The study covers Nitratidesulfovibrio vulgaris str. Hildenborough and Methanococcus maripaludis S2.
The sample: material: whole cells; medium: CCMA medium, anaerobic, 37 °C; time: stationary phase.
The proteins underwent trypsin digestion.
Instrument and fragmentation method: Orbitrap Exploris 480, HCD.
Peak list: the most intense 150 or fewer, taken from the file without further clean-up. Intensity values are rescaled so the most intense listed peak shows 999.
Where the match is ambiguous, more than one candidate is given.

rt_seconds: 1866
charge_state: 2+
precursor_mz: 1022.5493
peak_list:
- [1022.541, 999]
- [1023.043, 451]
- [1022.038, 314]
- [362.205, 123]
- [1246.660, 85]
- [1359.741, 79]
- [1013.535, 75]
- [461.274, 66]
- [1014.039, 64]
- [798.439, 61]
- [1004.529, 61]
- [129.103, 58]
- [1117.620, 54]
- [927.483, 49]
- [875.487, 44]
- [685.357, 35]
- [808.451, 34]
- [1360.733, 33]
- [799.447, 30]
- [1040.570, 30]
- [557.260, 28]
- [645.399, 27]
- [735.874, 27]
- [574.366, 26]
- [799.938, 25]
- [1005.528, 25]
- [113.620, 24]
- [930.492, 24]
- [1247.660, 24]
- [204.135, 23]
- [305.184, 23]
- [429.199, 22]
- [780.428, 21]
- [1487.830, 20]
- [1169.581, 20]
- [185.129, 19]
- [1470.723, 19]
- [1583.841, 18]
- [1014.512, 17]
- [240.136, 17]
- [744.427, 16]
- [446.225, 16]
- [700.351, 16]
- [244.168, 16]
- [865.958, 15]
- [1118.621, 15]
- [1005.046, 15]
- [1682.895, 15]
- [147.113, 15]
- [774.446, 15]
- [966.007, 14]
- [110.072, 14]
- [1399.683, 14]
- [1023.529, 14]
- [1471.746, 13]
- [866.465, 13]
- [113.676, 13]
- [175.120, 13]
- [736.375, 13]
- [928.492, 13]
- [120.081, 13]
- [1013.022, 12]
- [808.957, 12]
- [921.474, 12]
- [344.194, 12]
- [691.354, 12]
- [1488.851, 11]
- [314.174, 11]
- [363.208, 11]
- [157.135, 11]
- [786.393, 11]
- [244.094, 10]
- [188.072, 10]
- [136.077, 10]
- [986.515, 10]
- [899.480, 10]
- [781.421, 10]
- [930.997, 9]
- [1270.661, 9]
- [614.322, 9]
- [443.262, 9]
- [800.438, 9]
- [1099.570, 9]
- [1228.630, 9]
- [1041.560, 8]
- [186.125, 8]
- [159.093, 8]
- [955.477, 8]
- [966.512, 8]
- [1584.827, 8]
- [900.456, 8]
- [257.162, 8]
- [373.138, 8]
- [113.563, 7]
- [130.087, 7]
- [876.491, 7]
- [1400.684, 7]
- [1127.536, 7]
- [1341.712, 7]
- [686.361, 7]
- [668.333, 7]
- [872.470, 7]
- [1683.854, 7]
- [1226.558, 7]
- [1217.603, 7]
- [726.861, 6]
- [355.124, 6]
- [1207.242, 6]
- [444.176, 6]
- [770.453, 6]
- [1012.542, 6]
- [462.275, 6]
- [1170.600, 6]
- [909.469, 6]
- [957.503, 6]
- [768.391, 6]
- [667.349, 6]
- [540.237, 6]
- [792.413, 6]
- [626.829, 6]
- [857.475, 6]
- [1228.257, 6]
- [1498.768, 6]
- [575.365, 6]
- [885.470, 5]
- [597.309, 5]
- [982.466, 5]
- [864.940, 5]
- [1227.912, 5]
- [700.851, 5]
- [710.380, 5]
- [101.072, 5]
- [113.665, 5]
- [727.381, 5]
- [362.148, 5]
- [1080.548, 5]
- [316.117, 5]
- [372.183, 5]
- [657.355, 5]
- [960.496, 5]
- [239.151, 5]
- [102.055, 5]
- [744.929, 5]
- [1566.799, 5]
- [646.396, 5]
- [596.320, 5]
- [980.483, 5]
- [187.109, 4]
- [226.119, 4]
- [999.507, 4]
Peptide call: LAEDQKLELETEALVGTGK
How sure: near certain, 99%
Modifications: none
Theoretical neutral mass: 2043.0736 Da
Mass error: +5.1 ppm
Intensity explained: 45%
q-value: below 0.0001
Order taken from the database: none
Identified fragments: 147.11 y1, 204.14 y2, 305.18 y3, 362.21 y4, 461.27 y5, 574.37 y6, 645.40 y7, 774.45 y8, 875.49 y9, 1004.53 y10, 1117.62 y11, 1246.66 y12, 1359.74 y13, 1487.83 y14, 744.43 y14^2, 808.45 y15^2, 865.96 y16^2, 930.49 y17^2, 966.01 y18^2, 185.13 b2, 314.17 b3, 429.20 b4, 557.26 b5, 685.36 b6, 798.44 b7, 927.48 b8, 1040.57 b9, 1270.66 b11, 1399.68 b12, 700.35 b12^2, 1470.72 b13, 735.87 b13^2, 1583.84 b14, 792.41 b14^2, 1682.90 b15, 129.10 y1-H2O, 130.09 y1-NH3, 186.13 y2-H2O, 187.11 y2-NH3, 344.19 y4-H2O, 443.26 y5-H2O, 857.48 y9-H2O, 986.52 y10-H2O, 1228.63 y12-H2O, 799.94 y15-NH3^2, 921.47 y17-H2O^2, 957.50 y18-NH3^2, 540.24 b5-NH3, 667.35 b6-H2O, 668.33 b6-NH3, 780.43 b7-H2O, 781.42 b7-NH3, 909.47 b8-H2O, 626.83 b11-H2O^2, 691.35 b12-H2O^2, 726.86 b13-H2O^2, 1566.80 b14-NH3, 157.14 a2, 1013.54 precursor-H2O^2, 244.09 int. DQ, 257.16 int. QK, 316.12 int. AED, 355.12 int. EDQ-H2O, 373.14 int. EDQ, 444.18 int. AEDQ, 101.07 immonium Q, 102.06 immonium E, 363.21 y4 M+1, 462.28 y5 M+1, 575.37 y6 M+1, 686.36 b6 M+1, 700.85 b12^2 M+1, 736.38 b13^2 M+1, 744.93 y14^2 M+1, 799.45 b7 M+1, 800.44 y15-NH3^2 M+1, 808.96 y15^2 M+1, 866.47 y16^2 M+1, 876.49 y9 M+1, 928.49 b8 M+1, 931.00 y17^2 M+1, 966.51 y18^2 M+1, 1005.53 y10 M+1, 1014.04 precursor-H2O^2 M+1, 1118.62 y11 M+1, 1247.66 y12 M+1, 1360.73 y13 M+1, 1400.68 b12 M+1